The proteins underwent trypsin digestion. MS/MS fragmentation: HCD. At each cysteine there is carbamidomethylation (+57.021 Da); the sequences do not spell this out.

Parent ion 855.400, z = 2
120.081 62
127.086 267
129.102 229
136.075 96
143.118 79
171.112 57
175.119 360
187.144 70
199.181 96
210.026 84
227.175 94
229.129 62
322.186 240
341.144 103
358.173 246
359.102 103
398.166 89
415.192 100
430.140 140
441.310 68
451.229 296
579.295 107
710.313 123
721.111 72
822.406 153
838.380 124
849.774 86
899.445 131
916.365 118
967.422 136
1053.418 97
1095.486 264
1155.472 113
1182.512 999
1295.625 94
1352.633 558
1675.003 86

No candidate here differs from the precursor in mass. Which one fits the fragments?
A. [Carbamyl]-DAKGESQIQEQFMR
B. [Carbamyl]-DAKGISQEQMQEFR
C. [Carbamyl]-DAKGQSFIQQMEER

Best fit: B

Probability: 0.99
Assigned peaks: y1 (175.12) | y2 (322.19) | y3 (451.23) | y4 (579.30) | y6 (838.38) | y7 (967.42) | y8 (1095.49) | y9 (1182.51) | y10 (1295.63) | y11 (1352.63) | b3 (358.17) | b4 (415.19) | b3-17 (341.14) | b4-17 (398.17) | int GI-28 (143.12) | int GI (171.11) | immonium F (120.08)